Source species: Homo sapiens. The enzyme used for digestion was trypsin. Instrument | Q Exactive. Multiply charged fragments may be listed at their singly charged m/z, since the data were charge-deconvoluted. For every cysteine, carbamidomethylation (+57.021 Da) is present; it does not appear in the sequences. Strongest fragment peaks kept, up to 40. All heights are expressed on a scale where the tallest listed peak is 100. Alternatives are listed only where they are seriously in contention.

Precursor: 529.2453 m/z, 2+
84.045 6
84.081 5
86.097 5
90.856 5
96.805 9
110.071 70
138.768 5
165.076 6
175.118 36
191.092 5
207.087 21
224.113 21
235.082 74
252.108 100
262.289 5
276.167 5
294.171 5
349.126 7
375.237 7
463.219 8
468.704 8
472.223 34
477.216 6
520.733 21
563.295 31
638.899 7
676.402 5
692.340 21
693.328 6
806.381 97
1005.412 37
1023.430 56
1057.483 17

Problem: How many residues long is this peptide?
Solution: Number of residues: 9.

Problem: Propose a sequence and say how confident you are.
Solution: NHNEGMVTR 0.99

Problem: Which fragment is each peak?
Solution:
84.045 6 immonium E-H2O
84.081 5 none
86.097 5 none
90.856 5 none
96.805 9 none
110.071 70 immonium H
138.768 5 none
165.076 6 none
175.118 36 y1
191.092 5 none
207.087 21 none
224.113 21 a2
235.082 74 b2-NH3
252.108 100 b2
262.289 5 none
276.167 5 y2
294.171 5 none
349.126 7 b3-NH3
375.237 7 y3
463.219 8 y8-H2O^2+
468.704 8 none
472.223 34 y8^2+
477.216 6 none
520.733 21 precursor-NH3^2+
563.295 31 y5
638.899 7 none
676.402 5 none
692.340 21 y6
693.328 6 none
806.381 97 y7
1005.412 37 none
1023.430 56 none
1057.483 17 precursor

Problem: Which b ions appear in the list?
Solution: b2.

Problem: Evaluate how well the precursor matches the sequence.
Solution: Calculated m/z: 529.2458; error: -1.0 ppm.

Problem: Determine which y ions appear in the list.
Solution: y1, y2, y3, y5, y6, y7 and y8.

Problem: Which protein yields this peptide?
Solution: Secretogranin-1 (CHGB, P05060), residues 27 to 35.